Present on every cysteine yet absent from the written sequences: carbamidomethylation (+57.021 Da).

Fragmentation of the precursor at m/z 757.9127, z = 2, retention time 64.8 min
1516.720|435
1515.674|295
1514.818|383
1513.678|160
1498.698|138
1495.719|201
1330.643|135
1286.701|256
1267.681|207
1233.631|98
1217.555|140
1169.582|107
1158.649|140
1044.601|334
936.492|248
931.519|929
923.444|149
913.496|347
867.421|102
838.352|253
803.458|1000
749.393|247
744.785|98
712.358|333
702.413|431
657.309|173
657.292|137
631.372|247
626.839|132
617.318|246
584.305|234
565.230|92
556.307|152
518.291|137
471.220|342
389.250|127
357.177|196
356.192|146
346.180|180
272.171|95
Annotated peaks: y3 +LTR = 389.250 | y4 +E = 518.291 | y5 +L = 631.372 | y6 +A = 702.413 | y7 +T = 803.458 | y8 +Q = 931.519 | y9 +L = 1044.601 | y10 +N = 1158.649 | y11 +Q = 1286.701 | b3 +IDQ = 357.177 | b4 +N = 471.220 | b5 +L = 584.305 | b6 +Q = 712.358 | b8-NH3 = 867.421 | a5 = 556.307 | precursor-NH3²⁺ = 749.393 | precursor = 1514.818 | internal QNL = 356.192
Candidate sequences:
#1 IDQNLQTALELTR [0.99]
Chemical formula: C64H111N19O23; Calculated monoisotopic mass: 1513.8100 Da; Explained intensity: 59%; Bond coverage: 9 of 12

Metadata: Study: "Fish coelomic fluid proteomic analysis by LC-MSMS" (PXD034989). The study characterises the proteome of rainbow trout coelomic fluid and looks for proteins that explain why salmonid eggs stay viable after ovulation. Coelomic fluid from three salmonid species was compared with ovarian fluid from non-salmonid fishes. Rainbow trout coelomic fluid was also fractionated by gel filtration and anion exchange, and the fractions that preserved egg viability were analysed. Proteolysis was carried out with trypsin. Instrument: timsTOF Pro.